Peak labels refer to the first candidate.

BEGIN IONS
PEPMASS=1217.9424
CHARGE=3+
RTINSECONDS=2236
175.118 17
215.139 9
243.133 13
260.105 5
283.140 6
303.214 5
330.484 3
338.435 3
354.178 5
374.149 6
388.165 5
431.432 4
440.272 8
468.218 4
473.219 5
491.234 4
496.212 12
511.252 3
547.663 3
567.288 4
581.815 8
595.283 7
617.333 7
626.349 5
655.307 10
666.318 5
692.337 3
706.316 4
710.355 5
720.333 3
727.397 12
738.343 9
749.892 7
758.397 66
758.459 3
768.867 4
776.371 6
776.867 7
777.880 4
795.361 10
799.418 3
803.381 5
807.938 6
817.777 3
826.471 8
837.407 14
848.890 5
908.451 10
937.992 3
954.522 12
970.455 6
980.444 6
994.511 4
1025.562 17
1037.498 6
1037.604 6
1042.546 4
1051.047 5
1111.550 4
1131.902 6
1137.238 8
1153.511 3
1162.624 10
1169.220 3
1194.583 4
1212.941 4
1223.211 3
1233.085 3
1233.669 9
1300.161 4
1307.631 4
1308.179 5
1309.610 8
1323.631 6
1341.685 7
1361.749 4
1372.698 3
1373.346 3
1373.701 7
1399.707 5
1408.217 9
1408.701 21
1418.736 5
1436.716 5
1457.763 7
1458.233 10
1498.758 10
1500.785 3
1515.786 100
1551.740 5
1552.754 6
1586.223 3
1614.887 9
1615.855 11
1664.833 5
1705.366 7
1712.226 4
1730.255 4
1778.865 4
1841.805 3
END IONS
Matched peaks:
175.118,y1
215.139,a2
243.133,b2
260.105,internal C(+57.02)V
283.140,internal PGQ
303.214,y2
354.178,internal PGQA
374.149,internal NC(+57.02)V
388.165,internal LNC(+57.02)
440.272,y3
473.219,internal NC(+57.02)VV
491.234,internal PGQAH
581.815,y9++
595.283,internal PSSSHV
617.333,y10++
626.349,y4
710.355,b14-NH3++
720.333,b7-H2O
727.397,y5
738.343,b7
749.892,y13-NH3++
758.397,y13++
776.371,b15++
776.867,b15++ isotope
799.418,y14-NH3++
807.938,y14++
826.471,y6
837.407,b8
908.451,b9
954.522,y7
994.511,y17++
1025.562,y8
1037.498,b10
1042.546,y18-NH3++
1051.047,y18++
1137.238,y31+++
1162.624,y9
1233.669,y10
1308.179,y23++
1323.631,b13
1372.698,y24++
1399.707,y25-NH3++
1408.217,y25++
1418.736,y12
1436.716,b14
1457.763,y26++
1498.758,y13-NH3
1515.786,y13
1551.740,b15
1552.754,b15 isotope
1614.887,y14
1664.833,b16
1705.366,y31++
1778.865,b17
Plausible peptides:
1. IEPSSSHVAEGQTLDLNC(+57.02)VVPGQAHAQVTWHKR: 99%
Protein: Basement membrane-specific heparan sulfate proteoglycan core protein (HSPG2, P98160)
Protein positions: 2156-2188
Organism: Homo sapiens
Neutral mass: 3650.805 Da

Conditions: Organism: Homo sapiens. Conditions of this sample: clinical group: histologically normal; time: fetal; material: heart; extract: basic reversed-phase peptide fractionation; method: basic reversed-phase fractionation, LTQ Orbitrap Elite; fraction: 12. Proteins were proteolysed with trypsin. Fragmented by HCD.